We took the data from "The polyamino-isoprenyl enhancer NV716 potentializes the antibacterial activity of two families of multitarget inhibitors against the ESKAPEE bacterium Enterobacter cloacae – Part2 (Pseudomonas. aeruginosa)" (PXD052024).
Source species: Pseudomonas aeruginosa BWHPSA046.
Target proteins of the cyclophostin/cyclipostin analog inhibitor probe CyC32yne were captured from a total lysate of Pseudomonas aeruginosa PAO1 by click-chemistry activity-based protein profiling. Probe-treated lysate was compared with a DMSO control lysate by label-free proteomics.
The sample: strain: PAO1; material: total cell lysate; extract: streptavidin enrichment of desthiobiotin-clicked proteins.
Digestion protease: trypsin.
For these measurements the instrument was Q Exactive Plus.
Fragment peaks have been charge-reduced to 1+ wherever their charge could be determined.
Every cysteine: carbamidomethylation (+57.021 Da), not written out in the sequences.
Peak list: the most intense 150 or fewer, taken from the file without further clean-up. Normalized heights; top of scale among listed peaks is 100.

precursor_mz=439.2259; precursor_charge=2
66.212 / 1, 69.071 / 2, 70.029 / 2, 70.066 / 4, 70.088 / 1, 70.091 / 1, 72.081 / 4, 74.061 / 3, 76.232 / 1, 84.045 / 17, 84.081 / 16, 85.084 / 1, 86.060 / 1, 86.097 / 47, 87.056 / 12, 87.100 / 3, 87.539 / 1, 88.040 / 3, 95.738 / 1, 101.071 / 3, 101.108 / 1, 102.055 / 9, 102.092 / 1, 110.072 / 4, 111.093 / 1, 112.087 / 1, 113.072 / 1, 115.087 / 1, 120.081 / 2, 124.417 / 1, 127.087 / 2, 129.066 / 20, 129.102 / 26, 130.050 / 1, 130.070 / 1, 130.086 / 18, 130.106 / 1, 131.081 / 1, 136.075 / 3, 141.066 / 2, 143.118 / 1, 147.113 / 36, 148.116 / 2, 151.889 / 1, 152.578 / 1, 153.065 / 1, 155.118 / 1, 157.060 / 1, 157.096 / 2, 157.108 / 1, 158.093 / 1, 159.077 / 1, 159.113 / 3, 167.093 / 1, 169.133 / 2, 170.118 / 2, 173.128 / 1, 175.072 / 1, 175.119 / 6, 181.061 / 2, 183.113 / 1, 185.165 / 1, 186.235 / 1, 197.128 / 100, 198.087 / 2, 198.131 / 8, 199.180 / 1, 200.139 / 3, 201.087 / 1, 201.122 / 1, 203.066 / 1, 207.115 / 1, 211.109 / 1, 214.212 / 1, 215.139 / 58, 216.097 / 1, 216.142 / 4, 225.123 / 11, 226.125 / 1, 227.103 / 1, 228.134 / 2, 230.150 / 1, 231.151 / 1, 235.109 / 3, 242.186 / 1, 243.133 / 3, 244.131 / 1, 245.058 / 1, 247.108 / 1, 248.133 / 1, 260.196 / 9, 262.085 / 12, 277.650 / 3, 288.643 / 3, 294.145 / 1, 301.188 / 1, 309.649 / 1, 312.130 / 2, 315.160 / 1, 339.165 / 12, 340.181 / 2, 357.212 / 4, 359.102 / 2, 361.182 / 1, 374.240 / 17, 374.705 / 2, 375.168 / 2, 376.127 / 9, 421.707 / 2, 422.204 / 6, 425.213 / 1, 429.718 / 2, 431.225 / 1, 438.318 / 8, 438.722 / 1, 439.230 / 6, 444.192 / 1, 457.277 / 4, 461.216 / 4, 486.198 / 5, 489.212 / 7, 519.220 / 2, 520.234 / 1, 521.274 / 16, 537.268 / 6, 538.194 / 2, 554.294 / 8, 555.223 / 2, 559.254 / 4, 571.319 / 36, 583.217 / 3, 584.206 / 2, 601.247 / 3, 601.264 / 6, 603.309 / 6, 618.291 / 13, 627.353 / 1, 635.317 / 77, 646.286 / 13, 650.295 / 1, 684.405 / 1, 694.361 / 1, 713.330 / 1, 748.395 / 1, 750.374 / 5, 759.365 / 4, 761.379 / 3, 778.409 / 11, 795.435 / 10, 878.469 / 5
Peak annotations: 147.113 -> y1 | 260.196 -> y2 | 374.240 -> y3 | 521.274 -> y4 | 635.317 -> y5 | 748.395 -> y6 | 374.705 -> y6²⁺ | 243.133 -> b2 | 129.102 -> y1-H2O | 130.086 -> y1-NH3 | 242.186 -> y2-H2O | 357.212 -> y3-NH3 | 457.277 -> y4-CH4SO | 571.319 -> y5-CH4SO | 618.291 -> y5-NH3 | 309.649 -> y5-NH3²⁺ | 684.405 -> y6-CH4SO | 225.123 -> b2-H2O | 339.165 -> b3-H2O | 486.198 -> b4-H2O | 713.330 -> b6-H2O | 102.055 -> a1 | 215.139 -> a2 | 200.139 -> int. IN-CO | 228.134 -> int. IN | 262.085 -> int. NM[Oxidation] | 375.168 -> int. INM[Oxidation] | 376.127 -> int. NM[Oxidation]N | 489.212 -> int. INM[Oxidation]N | 84.045 -> immonium E-H2O | 84.081 -> immonium K-NH3 | 86.097 -> immonium L/I | 87.056 -> immonium N | 101.108 -> immonium K | 85.084 -> immonium K-NH3 iso1 | 87.100 -> immonium L/I iso1 | 148.116 -> y1 iso1 | 216.142 -> a2 iso1 | 226.125 -> b2-H2O iso1
Sequence: EINM[Oxidation]NIK
Probability correct: 99%
Close rivals: n/a
Modified residues: oxidation on M4; Calculated monoisotopic mass: 876.4375 Da; Intensity explained: 58%; Cleavages seen: 6 of 6; Source protein: Small ribosomal subunit protein uS13 (rpsM, Q9HWF7); Protein's organism: Pseudomonas aeruginosa; Order not fixed by the main ion series: none